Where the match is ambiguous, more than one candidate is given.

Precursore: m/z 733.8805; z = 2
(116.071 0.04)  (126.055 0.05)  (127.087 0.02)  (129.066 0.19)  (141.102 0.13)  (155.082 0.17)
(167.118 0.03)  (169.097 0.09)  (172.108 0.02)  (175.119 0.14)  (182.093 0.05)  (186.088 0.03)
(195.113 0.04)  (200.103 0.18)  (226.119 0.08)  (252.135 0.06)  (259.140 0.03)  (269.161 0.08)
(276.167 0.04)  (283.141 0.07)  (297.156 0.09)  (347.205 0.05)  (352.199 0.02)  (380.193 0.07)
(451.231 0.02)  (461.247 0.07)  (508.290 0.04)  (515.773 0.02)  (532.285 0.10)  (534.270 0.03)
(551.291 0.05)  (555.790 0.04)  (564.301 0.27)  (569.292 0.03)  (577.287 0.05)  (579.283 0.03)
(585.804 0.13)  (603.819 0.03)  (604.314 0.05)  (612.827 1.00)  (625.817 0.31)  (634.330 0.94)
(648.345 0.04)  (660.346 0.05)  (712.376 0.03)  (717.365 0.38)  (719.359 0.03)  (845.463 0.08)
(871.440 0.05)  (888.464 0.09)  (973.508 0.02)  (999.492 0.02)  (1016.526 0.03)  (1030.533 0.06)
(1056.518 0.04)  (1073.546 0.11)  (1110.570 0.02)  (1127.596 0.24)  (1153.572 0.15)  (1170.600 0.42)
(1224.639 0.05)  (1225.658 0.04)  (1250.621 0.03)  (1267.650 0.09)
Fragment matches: 175.119 is y1 +R, 276.167 is y2 +T, 347.205 is y3 +A, 461.247 is y4 +N, 532.285 is y5 +A, 660.346 is y6 +Q, 717.365 is y7 +G, 888.464 is y8 +K(carb), 1016.526 is y9 +Q, 1073.546 is y10 +G, 1170.600 is y11 +P, 585.804 is y11²⁺, 1267.650 is y12 +P, 634.330 is y12²⁺, 129.066 is b2 +GA, 200.103 is b3 +A, 297.156 is b4 +P, 451.231 is b6 +PG, 259.140 is y2-NH3, 871.440 is y8-NH3, 999.492 is y9-NH3, 1056.518 is y10-NH3, 1153.572 is y11-NH3, 577.287 is y11-NH3²⁺, 1250.621 is y12-NH3, 625.817 is y12-NH3²⁺, 182.093 is b3-H2O, 172.108 is a3, 269.161 is a4, 127.087 is internal PG-CO, 141.102 is internal AP-CO, 155.082 is internal PG, 167.118 is internal PP-CO, 169.097 is internal AP, 186.088 is internal GQ, 195.113 is internal PP, 252.135 is internal PPG, 283.141 is internal PGQ, 380.193 is internal PPGQ, 551.291 is internal PPGQK(carb)
Call: GAAPPGQK(carb)GQANATR (0.90)
Mods: carbamylation on K8 | Elemental formula: C59H99N23O21 | Error: +5.4 ppm | Intensity explained: 67% | Bond coverage: 13 of 14 | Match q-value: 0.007 | From protein: Microtubule-associated protein tau (MAPT, P10636) | Taxon: Homo sapiens | Order not shown by the fragments: G1-A2

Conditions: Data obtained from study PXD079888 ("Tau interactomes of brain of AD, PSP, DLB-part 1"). Derived from Homo sapiens. Experimental condition: material: postmortem brain; clinical group: dementia with Lewy bodies; treatment: pull-down with T18 anti-misfolded tau antibody. Enzyme: trypsin. Which instrument and fragmentation? Q Exactive and HCD.